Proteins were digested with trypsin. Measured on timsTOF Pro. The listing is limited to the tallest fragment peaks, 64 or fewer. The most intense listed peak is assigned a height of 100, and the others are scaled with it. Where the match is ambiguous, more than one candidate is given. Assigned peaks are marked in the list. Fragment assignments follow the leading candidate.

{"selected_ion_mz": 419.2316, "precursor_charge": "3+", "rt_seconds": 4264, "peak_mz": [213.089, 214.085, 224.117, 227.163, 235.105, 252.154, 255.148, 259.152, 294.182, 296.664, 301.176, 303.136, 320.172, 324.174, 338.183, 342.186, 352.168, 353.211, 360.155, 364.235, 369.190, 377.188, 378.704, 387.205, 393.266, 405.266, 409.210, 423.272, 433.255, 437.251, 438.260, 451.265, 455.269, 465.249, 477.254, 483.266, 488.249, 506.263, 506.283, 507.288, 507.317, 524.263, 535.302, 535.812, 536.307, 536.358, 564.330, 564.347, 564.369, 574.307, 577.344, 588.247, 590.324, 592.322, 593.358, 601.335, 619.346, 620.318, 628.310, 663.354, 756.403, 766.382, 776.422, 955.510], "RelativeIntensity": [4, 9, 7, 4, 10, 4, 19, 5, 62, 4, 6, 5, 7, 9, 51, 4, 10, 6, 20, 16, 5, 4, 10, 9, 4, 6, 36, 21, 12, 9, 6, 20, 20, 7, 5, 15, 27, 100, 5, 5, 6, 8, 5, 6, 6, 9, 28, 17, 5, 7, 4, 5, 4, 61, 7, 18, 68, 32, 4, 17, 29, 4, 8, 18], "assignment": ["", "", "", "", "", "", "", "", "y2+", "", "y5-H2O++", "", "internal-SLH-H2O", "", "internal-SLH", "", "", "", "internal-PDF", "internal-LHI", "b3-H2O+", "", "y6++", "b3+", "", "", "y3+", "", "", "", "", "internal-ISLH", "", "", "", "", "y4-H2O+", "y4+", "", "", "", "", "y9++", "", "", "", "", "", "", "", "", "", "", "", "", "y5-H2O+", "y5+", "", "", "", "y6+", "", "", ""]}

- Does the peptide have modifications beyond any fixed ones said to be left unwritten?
  No, none.

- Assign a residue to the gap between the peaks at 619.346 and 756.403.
  A gap of 137.057 fits histidine (H), residue mass 137.059.

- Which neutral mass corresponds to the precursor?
  Using (m/z − 1.00728) × 3, the mass is 1254.673 Da.

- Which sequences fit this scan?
  WISLHIPDFK (secure)

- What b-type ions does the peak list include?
  b3.

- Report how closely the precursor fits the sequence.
  Since the calculated m/z is 419.2326, the error works out to -2.5 ppm.